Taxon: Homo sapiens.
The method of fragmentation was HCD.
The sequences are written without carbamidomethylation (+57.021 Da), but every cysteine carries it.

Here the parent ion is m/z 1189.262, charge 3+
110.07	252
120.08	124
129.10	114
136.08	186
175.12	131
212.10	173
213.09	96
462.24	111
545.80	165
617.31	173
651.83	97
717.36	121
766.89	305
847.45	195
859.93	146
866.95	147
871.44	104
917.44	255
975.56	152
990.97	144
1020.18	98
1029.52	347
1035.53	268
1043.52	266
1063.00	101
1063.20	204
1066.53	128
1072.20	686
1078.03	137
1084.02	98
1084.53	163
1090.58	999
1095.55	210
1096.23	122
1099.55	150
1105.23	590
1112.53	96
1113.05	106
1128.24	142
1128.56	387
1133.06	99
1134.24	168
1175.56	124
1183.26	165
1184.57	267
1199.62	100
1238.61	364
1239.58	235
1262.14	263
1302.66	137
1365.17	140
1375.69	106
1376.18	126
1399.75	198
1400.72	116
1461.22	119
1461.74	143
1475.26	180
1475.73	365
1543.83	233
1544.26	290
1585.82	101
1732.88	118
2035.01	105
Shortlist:
#1 RNPQTHLKDPDMVWDFWSLRPESLHQVSF (very high, 99%)
Calculated monoisotopic mass: 3564.7361 Da
Intensity explained: 45%
Bond coverage: 14 of 28
Taxon: Homo sapiens
Observed mass: 3564.764 Da
Stretches of unproven order: R1-N2, P3-L7, P10-D11, S18-L19, P21-L24, H25-F29
Interpreted peaks: 110.07 [immonium H] | 120.08 [immonium F] | 136.08 [b2++] | 212.10 [int(NP)] | 213.09 [int(DP)] | 462.24 [y4-H2O] | 545.80 [b9++] | 617.31 [y5] | 651.83 [b11++] | 717.36 [b12++] | 766.89 [b13++] | 847.45 [b7] | 859.93 [b14++] | 866.95 [y14++] | 917.44 [b15++] | 975.56 [b8] | 990.97 [b16++] | 1043.52 [y9] | 1084.02 [b17++] | 1090.58 [b9] | 1175.56 [b19-NH3++] | 1183.26 [precursor-H2O+++] | 1199.62 [y10] | 1238.61 [y20++] | 1262.14 [b20++] | 1302.66 [b11] | 1399.75 [y12] | 1585.82 [y13] | 1732.88 [y14]